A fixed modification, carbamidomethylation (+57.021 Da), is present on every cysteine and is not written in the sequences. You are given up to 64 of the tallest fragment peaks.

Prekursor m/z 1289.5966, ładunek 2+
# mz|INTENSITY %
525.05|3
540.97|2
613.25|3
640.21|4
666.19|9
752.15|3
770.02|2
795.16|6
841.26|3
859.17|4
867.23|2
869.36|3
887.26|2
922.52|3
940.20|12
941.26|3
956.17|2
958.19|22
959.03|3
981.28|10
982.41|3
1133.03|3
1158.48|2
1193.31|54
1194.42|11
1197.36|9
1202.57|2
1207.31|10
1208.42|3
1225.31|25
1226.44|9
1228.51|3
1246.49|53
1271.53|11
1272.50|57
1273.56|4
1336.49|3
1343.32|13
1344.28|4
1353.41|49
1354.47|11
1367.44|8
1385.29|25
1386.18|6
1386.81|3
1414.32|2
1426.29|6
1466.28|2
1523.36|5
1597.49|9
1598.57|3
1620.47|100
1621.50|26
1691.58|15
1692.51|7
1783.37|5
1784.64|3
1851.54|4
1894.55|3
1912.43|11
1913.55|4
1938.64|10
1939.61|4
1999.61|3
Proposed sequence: ALGALVDSCAPGLCPDWESWDPR(+6)
Estimated probability: 99%
Other candidates: n/a
Mods: a heavy SILAC label on R23
Elemental formula: C106[13C]6H166N30O36S2
Calculated mass: 2577.1724 Da
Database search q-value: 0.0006
Protein: Filamin-B (Flnb, Q80X90)
Residues: 170-192
Protein's organism: Mus musculus
Neutral mass: 2577.179 Da
Fragment assignments:
y13	1620.47
y9	1193.31
y10	1353.41
y13 isotope	1621.50
b14	1385.29
b13	1225.31
b10	958.19
y14	1691.58
b10-H2O	940.20
b18	1912.43
y10 isotope	1354.47
y9 isotope	1194.42
y16	1938.64
y7	981.28
b13-H2O	1207.31
b16	1597.49
b13 isotope	1226.44
y21++ or a13	1197.36
y5	666.19
b14-H2O	1367.44
y14 isotope	1692.51
y6	795.16
b14 isotope	1386.18
y12	1523.36
y16 isotope	1939.61
y15	1851.54
b18 isotope	1913.55
b7	640.21
a9	859.17
b19	1999.61
b18-H2O	1894.55
b16 isotope	1598.57
b10 isotope	959.03
b6	525.05
y7 isotope	982.41
b9-H2O	869.36
b13-H2O isotope	1208.42
b10-H2O isotope	941.26
b9	887.26
y11	1466.28

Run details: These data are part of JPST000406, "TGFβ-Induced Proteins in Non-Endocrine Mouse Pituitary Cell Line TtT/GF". organism=Mus musculus. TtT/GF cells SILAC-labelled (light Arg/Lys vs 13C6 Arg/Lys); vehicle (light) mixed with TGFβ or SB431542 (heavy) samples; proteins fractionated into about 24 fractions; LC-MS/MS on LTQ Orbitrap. Recorded for this sample: strain: TtT/GF; material: cultured cells; silac mix: vehicle (light) and TGFβ (heavy); fraction: fraction 1. Digest: trypsin. Instrument of acquisition: LTQ Orbitrap. Fragment masses are of low resolution, good to about 0.5 m/z.